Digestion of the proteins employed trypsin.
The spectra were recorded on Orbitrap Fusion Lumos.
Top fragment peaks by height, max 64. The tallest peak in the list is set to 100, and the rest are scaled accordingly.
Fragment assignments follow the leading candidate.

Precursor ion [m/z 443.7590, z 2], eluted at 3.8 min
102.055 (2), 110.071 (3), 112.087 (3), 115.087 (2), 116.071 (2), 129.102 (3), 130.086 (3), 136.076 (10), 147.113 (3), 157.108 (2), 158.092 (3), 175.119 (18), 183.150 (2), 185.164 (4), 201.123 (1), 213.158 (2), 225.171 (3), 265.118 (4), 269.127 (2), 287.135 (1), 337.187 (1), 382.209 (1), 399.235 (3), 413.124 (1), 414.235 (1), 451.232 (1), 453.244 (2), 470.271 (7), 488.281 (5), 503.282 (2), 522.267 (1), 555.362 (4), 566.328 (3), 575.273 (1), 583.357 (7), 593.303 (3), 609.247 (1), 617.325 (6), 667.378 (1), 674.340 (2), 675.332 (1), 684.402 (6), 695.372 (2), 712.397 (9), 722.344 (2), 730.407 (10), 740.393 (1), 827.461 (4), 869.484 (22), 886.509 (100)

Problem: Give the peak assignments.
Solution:
886.51  prec
175.12  y1
730.41  y6
712.40  b6
583.36  b5
470.27  b4
684.40  a6
617.33  y5
488.28  y4
555.36  a5
158.09  y1-NH3
399.24  b3
566.33  b5-NH3
112.09  imm R-NH3
102.06  imm E
157.11  y1-H2O
695.37  b6-NH3
453.24  b4-NH3
382.21  b3-NH3
287.14  y2-NH3

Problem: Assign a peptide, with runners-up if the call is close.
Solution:
* RLEALER (0.99)

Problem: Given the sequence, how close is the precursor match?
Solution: The deviation from the calculated m/z of 443.7589 is +0.3 ppm.

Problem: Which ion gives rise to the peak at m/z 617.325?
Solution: m/z 617.325 is y5: the last 5 residues (EALER), charge 1+.

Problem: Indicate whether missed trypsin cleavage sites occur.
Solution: The chain stayed uncut after R1, which makes 1.

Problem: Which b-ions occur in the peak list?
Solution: b3, b4, b5 and b6.